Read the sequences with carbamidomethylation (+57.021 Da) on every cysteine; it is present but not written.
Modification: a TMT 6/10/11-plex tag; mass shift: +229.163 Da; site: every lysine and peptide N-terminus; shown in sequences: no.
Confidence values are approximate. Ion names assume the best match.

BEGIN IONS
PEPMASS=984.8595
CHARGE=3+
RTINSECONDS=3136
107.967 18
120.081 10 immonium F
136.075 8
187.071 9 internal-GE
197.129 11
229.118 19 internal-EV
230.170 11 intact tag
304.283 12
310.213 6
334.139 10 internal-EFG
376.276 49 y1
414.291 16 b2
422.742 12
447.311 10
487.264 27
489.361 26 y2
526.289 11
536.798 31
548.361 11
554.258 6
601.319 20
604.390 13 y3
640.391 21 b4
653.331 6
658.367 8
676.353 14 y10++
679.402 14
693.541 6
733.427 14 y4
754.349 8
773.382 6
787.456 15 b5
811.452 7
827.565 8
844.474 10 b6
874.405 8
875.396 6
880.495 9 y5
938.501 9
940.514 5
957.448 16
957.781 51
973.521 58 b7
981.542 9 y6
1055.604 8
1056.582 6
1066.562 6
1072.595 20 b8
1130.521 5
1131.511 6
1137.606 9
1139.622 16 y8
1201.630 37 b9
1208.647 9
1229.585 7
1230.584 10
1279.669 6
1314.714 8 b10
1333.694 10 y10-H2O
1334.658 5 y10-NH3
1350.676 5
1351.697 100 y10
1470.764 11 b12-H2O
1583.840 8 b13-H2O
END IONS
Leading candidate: ALPEFGEVEISSLPDGTTFEDIK
Estimated probability: 99%
Mods: only the fixed ones
Elemental formula: C128[13C]8H212N26[15N]2O44
Theoretical neutral mass: 2951.5421 Da
Precursor mass error: +4.9 ppm
Share of listed intensity explained: 56%
Cleavages seen: 16 of 22
From protein: Transcription factor RFX3 (Rfx3, A0A8I6AF97)
Species: Rattus norvegicus
Neutral mass: 2951.557 Da
Order not shown by the fragments: A1-L2, P3-E4, S11-L13, P14-D15, G16-T17

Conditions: The biological source of the sample is Rattus norvegicus. The peptides come from proteins digested with trypsin. The fragmentation method was HCD, and the measurements were made on Q Exactive HF.